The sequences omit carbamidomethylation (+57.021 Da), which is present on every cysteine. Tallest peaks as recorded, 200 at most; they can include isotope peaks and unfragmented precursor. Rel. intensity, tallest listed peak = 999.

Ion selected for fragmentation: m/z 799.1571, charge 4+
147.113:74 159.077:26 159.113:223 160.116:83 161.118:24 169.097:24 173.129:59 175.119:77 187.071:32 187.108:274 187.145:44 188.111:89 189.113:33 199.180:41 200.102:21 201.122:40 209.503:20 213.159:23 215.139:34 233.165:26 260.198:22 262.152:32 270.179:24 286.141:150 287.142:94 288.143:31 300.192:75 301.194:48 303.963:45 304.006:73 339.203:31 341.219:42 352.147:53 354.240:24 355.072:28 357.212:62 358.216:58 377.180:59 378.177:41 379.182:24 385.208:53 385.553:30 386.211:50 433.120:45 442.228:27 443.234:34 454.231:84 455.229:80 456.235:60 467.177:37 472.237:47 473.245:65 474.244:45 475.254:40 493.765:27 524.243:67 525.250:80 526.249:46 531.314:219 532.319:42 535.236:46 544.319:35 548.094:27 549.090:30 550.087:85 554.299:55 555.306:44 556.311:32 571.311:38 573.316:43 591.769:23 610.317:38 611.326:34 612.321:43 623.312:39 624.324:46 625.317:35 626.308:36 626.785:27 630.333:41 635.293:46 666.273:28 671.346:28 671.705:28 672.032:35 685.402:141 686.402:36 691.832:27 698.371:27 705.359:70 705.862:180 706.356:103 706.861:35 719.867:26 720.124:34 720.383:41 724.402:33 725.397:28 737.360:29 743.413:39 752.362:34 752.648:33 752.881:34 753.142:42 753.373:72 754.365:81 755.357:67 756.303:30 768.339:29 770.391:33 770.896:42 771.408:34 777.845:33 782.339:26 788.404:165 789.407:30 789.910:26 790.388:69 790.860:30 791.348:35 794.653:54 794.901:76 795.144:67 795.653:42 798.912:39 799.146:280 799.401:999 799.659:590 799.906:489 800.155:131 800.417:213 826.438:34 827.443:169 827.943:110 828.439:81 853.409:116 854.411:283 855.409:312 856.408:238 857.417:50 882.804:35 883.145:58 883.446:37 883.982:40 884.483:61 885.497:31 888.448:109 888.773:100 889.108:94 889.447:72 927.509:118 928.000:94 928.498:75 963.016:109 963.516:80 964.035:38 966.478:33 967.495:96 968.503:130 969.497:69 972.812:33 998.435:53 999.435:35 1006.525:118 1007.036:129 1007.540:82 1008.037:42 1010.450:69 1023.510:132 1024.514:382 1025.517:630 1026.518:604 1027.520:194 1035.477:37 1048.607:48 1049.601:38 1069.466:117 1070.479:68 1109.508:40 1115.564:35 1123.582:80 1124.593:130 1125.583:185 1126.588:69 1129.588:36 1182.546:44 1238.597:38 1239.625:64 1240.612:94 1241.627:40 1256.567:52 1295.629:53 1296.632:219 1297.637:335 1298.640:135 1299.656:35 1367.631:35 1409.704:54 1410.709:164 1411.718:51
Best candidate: DAMTEHALEALSASLGTRKPEPELDPSSIK [90%]
Modifications: none | Calculated mass: 3192.5973 Da | Explained intensity: 14% | Bonds covered: 13 of 29 | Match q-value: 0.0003 | Stretches of unproven order: D1-A2, M3-E5, H6-A7, L8-E9, G16-D25, P26-S28
Explained peaks: [(147.113, "y1"), (159.077, "a2"), (187.071, "b2"), (260.198, "y2"), (531.314, "y5"), (532.319, "y5 iso1"), (535.236, "b10²⁺"), (591.769, "b11²⁺"), (635.293, "b12²⁺"), (756.303, "b7"), (790.388, "b16-H2O²⁺"), (794.653, "p-H2O⁴⁺"), (794.901, "p-NH3⁴⁺"), (795.144, "p-NH3⁴⁺ iso1"), (827.443, "y15²⁺"), (827.943, "y15²⁺ iso1"), (828.439, "y15²⁺ iso2"), (882.804, "y25³⁺"), (883.145, "y25³⁺ iso1"), (883.982, "y16²⁺"), (884.483, "y16²⁺ iso1"), (888.448, "b25³⁺"), (927.509, "y17²⁺"), (963.016, "y18²⁺"), (963.516, "y18²⁺ iso1"), (967.495, "y9-H2O"), (968.503, "y9-NH3"), (998.435, "b9"), (999.435, "b9 iso1"), (1006.525, "y19²⁺"), (1069.466, "b10"), (1182.546, "b11")]

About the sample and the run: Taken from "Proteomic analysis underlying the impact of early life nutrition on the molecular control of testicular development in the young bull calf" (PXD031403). The sample was obtained from Bos taurus. The sample: material: testes parenchyma. Proteolysis was carried out with trypsin. How were the spectra acquired? On Q Exactive, using HCD.